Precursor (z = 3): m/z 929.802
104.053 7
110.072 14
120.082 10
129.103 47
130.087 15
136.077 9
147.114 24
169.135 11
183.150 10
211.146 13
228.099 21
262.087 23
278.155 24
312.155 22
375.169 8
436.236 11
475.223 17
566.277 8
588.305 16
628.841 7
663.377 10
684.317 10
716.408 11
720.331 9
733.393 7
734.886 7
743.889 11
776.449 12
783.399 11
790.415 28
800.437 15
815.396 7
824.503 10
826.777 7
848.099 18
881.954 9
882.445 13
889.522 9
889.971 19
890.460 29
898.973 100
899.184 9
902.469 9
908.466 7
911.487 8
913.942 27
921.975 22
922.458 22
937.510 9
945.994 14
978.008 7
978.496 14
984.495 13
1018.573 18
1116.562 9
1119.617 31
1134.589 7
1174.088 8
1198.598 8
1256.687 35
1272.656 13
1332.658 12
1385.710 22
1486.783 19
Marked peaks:
m/z 104.053: imm(M)
m/z 110.072: imm(H)
m/z 129.103: y1-H2O
m/z 130.087: y1-NH3
m/z 136.077: imm(Y)
m/z 147.114: y1
m/z 228.099: b3-H2O
m/z 278.155: y2
m/z 312.155: int PVD
m/z 475.223: int PVDY
m/z 566.277: y11²⁺
m/z 588.305: int PVDYL
m/z 720.331: b7
m/z 733.393: y7
m/z 790.415: y8
m/z 815.396: b8-H2O
m/z 848.099: y24³⁺
m/z 881.954: y18-CH4SO²⁺
m/z 908.466: precursor-CH4SO³⁺
m/z 913.942: y18²⁺
m/z 922.458: b18-NH3²⁺
m/z 945.994: y19-CH4SO²⁺
m/z 978.008: y19²⁺
m/z 984.495: y10
Top candidate: GSTPVDYLKPIIADADM[+15.9949]GHGGPTTVMK
Confidence in the match: 90%
Modifications: oxidation on M17
Formula: C121H195N31O40S2
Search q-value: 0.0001
Taxon: Saccharomyces cerevisiae
Order taken from the database: G1-T3, P4-Y7, P10-D16, G18-H19, G21-V25

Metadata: This one is from Saccharomyces cerevisiae. Experimental condition: material: mitochondria; genotype: fmp40 deletion; method: Orbitrap Exploris 480, DDA positive mode. Protein digestion was performed with trypsin. Fragmentation technique: HCD.